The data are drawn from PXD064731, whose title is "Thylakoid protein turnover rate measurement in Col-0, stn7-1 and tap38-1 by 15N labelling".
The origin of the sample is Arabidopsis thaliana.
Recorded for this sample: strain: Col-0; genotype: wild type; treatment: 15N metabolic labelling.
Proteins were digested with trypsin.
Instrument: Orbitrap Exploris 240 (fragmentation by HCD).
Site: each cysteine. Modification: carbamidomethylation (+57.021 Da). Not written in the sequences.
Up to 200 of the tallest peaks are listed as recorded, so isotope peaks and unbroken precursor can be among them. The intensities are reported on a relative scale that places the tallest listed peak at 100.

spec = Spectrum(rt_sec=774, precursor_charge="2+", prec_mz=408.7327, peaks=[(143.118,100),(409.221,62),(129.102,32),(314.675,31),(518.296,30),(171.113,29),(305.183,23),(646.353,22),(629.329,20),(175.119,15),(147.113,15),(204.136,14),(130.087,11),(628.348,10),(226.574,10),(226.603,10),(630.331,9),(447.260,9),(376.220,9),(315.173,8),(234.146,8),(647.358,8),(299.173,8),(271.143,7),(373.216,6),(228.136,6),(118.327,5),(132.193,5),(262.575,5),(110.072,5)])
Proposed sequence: AVQAAATGK
ID confidence: 0.99
Modifications: none
Elemental formula: C34H61N11O12
Calculated mass: 815.4501 Da
Precursor error: +0.9 ppm
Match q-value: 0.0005
Observed mass: 815.451 Da
Termini: one end was not made by the enzyme
Stretches of unproven order: none
Assigned peaks:
y(1) 147.113
y(2) 204.136
y(3) 305.183
y(4) 376.220
y(5) 447.260
y(6) 518.296
y(7) 646.353
y(8)++ 373.216
b(2) 171.113
b(3) 299.173
y(1)-H2O 129.102
y(1)-NH3 130.087
y(7)-H2O 628.348
y(7)-NH3 629.329
y(7)-H2O++ 314.675
a(2) 143.118
internal VQ 228.136
internal QAA 271.143
y(7)-NH3 isotope 630.331
y(7) isotope 647.358